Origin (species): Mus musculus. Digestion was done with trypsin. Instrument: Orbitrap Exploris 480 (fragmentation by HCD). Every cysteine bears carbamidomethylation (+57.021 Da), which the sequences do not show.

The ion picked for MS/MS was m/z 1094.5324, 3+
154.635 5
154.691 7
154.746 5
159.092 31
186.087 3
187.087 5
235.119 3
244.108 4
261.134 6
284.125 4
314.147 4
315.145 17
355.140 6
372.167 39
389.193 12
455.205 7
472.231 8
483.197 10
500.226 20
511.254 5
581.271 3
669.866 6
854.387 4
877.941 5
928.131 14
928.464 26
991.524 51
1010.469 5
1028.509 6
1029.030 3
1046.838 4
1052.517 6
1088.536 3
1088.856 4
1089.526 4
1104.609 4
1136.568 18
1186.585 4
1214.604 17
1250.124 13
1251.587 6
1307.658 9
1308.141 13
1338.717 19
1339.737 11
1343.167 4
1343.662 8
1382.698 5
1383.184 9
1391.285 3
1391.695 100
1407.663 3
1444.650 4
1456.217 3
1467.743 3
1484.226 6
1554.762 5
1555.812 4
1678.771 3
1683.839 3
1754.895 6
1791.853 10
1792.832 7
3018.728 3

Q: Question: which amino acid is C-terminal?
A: Arginine, symbol R.

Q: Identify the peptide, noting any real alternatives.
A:
  GAWGQPADAGVSETTVAESEPHIPSLLSMSTR (0.98)

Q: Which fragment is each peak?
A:
imm W: 159.092
int GQ: 186.087
int PH: 235.119
int WG: 244.108
int PAD: 284.125
b3: 315.145
b4: 372.167
a5: 472.231
b5-NH3: 483.197
b5: 500.226
int PADAGV: 511.254
y5: 581.271
y12^2: 669.866
b9: 854.387
y16^2: 877.941
y9: 991.524
b11: 1010.469
prec-H2O^3: 1088.536
prec-NH3^3: 1088.856
y10: 1104.609
y21^2: 1136.568
y23^2: 1214.604
y24^2: 1250.124
y12: 1338.717
y26^2: 1343.167
y26^2 iso1: 1343.662
y27-NH3^2: 1383.184
y27^2: 1391.695
y29^2: 1484.226
y15: 1683.839
y16: 1754.895

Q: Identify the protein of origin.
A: Constitutive coactivator of PPAR-gamma-like protein 2 (Fam120c, Q8C3F2), residues 554 to 585.

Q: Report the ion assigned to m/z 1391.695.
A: What appears at m/z 1391.695 is y27^2, namely the last 27 residues (PADAGVSETTVAESEPHIPSLLSMSTR), charge 2+.

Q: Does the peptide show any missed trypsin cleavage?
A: None present.

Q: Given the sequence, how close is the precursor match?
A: Calculation gives m/z 1094.5296, hence an error of +2.5 ppm.